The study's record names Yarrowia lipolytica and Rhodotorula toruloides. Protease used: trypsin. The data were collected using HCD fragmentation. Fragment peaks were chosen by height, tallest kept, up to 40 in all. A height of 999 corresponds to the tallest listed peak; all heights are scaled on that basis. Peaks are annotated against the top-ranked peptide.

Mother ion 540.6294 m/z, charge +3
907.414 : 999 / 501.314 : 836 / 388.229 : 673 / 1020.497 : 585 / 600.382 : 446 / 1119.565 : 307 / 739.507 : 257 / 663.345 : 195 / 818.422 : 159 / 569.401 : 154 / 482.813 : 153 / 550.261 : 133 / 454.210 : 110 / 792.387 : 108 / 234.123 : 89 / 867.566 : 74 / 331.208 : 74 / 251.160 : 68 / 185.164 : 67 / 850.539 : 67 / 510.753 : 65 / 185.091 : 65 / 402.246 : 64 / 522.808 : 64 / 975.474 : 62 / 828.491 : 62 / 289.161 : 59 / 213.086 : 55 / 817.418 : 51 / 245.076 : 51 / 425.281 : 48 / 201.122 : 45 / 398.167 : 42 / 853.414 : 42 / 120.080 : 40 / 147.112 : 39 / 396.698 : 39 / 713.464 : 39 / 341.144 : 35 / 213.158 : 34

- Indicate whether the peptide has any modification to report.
  No, nothing to report.

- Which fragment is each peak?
  internal IV-CO = 185.164, internal IV = 213.158, internal ED = 245.076, y5²⁺ = 251.160, y3 = 331.208, y4 = 388.229, b6²⁺ = 396.698, b7²⁺ = 454.210, y5 = 501.314, b8²⁺ = 510.753, b4 = 550.261, y6 = 600.382, b5 = 663.345, y7 = 713.464, b6 = 792.387, y8 = 828.491, b7 = 907.414, b8 = 1020.497, b9 = 1119.565

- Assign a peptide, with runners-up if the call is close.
  1. RYTEIEDIVIGGRV [very high]
Likely also present: DPQGLPVLIK, 2+, precursor 540.33. Ions: y1 = 147.112, b2 = 213.086, b3 = 341.144, b4 = 398.167, y5 = 569.401, y7 = 739.507, y8 = 867.566